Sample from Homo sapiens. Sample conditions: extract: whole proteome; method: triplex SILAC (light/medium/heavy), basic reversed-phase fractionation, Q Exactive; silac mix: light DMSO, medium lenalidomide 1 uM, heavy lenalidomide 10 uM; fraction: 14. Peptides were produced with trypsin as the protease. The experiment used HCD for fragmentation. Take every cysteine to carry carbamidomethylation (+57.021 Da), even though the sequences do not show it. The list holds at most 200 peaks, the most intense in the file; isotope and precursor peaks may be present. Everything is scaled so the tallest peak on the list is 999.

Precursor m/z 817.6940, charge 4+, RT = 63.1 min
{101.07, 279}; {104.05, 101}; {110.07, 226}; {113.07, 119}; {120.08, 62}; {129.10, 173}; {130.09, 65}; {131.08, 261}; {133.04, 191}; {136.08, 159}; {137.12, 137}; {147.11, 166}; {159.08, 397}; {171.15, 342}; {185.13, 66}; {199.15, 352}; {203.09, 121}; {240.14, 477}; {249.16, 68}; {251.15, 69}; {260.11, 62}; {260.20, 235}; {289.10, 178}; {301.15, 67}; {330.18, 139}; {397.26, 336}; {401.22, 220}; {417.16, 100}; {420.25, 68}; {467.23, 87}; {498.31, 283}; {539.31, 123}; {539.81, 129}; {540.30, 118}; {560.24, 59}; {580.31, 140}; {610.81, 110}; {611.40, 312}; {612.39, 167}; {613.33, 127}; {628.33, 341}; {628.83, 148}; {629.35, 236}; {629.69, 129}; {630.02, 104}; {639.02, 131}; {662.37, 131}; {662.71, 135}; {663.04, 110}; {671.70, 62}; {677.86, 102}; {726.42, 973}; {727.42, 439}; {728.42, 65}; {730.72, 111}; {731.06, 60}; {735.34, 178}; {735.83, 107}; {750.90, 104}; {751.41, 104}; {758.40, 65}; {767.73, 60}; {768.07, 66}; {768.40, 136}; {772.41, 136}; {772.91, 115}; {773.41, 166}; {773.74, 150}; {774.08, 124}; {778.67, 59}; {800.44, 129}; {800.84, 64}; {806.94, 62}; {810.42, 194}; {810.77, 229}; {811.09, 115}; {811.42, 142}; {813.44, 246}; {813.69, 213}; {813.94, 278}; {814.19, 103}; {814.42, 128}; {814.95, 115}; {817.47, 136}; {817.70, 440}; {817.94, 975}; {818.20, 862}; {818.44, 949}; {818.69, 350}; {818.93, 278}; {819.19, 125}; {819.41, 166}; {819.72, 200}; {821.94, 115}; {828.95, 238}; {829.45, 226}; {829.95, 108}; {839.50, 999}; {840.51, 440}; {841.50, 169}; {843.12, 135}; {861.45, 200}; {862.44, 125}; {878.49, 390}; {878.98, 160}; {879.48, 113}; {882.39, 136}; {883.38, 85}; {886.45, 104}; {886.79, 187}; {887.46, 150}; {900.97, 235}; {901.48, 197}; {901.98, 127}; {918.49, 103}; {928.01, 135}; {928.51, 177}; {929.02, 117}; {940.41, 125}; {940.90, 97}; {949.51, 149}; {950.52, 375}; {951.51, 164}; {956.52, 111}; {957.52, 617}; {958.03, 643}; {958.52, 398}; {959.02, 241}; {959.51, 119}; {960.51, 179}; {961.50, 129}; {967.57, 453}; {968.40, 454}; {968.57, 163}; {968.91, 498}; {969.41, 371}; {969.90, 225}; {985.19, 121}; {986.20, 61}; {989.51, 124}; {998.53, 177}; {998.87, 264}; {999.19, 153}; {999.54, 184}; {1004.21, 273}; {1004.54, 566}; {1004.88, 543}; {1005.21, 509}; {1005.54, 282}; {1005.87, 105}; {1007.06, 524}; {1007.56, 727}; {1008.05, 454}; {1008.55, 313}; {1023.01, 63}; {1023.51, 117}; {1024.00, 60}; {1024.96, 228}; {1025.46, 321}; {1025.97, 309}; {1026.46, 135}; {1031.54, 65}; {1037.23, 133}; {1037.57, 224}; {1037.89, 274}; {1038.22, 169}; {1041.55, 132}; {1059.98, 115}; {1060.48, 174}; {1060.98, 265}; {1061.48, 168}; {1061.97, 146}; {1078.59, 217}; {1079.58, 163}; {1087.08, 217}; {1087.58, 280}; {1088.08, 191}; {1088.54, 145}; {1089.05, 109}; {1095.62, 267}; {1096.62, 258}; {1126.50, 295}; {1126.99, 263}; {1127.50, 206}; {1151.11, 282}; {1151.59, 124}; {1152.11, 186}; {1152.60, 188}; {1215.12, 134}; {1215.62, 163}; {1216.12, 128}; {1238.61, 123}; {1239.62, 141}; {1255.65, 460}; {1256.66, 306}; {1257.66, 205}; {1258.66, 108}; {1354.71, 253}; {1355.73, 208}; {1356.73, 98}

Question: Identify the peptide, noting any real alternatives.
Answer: GTVGSILDRKDETKTQAIVCQQLDLTHLK
Confidence in the match: almost certain, 99%

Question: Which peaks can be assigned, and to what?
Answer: y7 (839.50) | y6 (726.42) | b19 2+ iso1 (1007.56) | b18 2+ iso1 (958.03) | b18 2+ (957.52) | y26 3+ iso1 (1004.54) | y26 3+ iso2 (1004.88) | b19 2+ (1007.06) | y26 3+ iso3 (1005.21) | b3-H2O (240.14) | y10 (1255.65) | y8 (967.57) | y7 iso1 (840.51) | y6 iso1 (727.42) | b18 2+ iso2 (958.52) | b2 (159.08) | y8-NH3 (950.52) | y10 2+ (628.33) | y3 (397.26) | y5 (611.40) | y10 iso1 (1256.66) | y4 (498.31) | b21 2+ (1151.11) | b20 2+ iso1 (1087.58) | immonium Q (101.07) | parent-NH3 4+ iso2 (813.94) | y27 3+ iso2 (1037.89) | y26 3+ (1004.21) | y9 (1095.62) | a2 (131.08) | y9 iso1 (1096.62) | y11 (1354.71) | parent-NH3 4+ (813.44) | b18 2+ iso3 (959.02) | y2 (260.20) | b17 2+ (900.97) | immonium H (110.07) | y27 3+ iso1 (1037.57) | b20 2+ (1087.08) | y9-NH3 (1078.59) | parent-NH3 4+ iso1 (813.69) | y10 iso2 (1257.66) | b17 2+ iso1 (901.48) | b22 3+ (810.42) | immonium C(cam) (133.04) | b20 2+ iso2 (1088.08) | b24 3+ iso1 (886.79) | internal-CQ (289.10) | b19-NH3 2+ (998.53) | y1-H2O (129.10) | y7 iso2 (841.50) | y27 3+ iso3 (1038.22) | y1 (147.11) | b22 2+ iso1 (1215.62) | y8 iso1 (968.57) | y10 2+ iso1 (628.83) | y10-NH3 iso1 (1239.62) | b22 2+ (1215.12) | y27 3+ (1037.23) | y9-NH3 2+ (539.81) | b22 2+ iso2 (1216.12) | b17 2+ iso2 (901.98) | y10-NH3 (1238.61) | y9-H2O 2+ (539.31) | y25 3+ (985.19) | y10 iso3 (1258.66) | b24 3+ (886.45) | b14 2+ (750.90) | b14 2+ iso1 (751.41) | parent-NH3 4+ iso3 (814.19) | y23 3+ (918.49) | y11 2+ (677.86) | internal-CQQ (417.16) | internal-HL (251.15) | y7 2+ (420.25) | internal-TQA (301.15) | b21 3+ iso1 (768.07) | internal-AI (185.13) | y1-NH3 (130.09) | b19 3+ (671.70) | internal-VC (260.11) | b21 3+ (767.73)

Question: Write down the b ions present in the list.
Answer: b2, b14, b17, b18, b19, b20, b21, b22 and b24.

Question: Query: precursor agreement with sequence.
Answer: theoretical_mz=817.6896; error=+5.4 ppm.